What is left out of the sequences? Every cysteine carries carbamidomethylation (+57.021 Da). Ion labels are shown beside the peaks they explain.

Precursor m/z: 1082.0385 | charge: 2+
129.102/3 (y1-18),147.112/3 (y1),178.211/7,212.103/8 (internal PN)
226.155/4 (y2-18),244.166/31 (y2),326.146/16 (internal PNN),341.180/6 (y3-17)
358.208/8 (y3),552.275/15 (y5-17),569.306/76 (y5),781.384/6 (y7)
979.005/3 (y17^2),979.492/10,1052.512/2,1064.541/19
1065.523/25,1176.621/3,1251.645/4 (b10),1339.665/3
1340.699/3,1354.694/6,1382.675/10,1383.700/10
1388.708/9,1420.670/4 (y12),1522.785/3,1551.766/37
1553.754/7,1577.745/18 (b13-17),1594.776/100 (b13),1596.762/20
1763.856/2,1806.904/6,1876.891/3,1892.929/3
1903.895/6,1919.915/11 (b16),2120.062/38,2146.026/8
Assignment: [+43.0058]-YPLAVRPFYTMPDPNNPK
Conf.: low, 40%

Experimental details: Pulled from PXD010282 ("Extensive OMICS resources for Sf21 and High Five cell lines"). Species in the dataset: Spodoptera frugiperda and Trichoplusia ni. Sample details: strain: High Five; material: cells; extract: tryptic peptides, high pH reversed-phase prefractionated; method: MaxQuant Andromeda peak list, HCD FTMS. The peptides come from proteins digested with trypsin. Where isotope peaks gave a fragment's charge, it was converted to its singly charged m/z.